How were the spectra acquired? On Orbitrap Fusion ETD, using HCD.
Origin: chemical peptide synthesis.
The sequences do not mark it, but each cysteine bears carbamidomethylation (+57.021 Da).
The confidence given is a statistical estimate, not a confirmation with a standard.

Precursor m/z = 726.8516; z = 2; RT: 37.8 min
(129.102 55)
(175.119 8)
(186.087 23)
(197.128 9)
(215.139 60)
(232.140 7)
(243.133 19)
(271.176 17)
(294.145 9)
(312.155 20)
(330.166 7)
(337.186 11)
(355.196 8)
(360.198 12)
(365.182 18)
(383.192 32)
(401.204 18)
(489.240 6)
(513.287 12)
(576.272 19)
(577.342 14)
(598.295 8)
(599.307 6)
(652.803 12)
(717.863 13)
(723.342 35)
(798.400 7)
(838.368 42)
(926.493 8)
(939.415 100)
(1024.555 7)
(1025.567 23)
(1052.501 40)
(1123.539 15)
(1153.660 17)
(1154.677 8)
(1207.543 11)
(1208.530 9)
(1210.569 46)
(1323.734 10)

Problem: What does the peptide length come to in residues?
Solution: Length: 14 residues.

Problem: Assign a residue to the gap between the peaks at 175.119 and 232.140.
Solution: The residue matching the gap of 57.021 is glycine (G), residue mass 57.021.

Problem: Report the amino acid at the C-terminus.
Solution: Residue: arginine (R).

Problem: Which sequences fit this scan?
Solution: EISALTDFSEGAGR (0.99)

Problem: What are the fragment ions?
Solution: 175.119 y(1)+; 186.087 GAG internal; 215.139 a(2)+; 232.140 y(2)+; 243.133 b(2)+; 312.155 b(3)-H2O+; 330.166 b(3)+; 360.198 y(4)+; 383.192 b(4)-H2O+; 401.204 b(4)+; 489.240 y(5)+; 576.272 y(6)+; 723.342 y(7)+; 838.368 y(8)+; 939.415 y(9)+; 1052.501 y(10)+; 1123.539 y(11)+; 1210.569 y(12)+

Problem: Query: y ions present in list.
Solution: y1, y2, y4, y5, y6, y7, y8, y9, y10, y11 and y12.

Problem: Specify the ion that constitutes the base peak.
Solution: The annotation at m/z 939.415 is y(9)+, which stands for the last 9 residues (TDFSEGAGR), charge 1+.

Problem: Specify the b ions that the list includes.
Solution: b2, b3 and b4.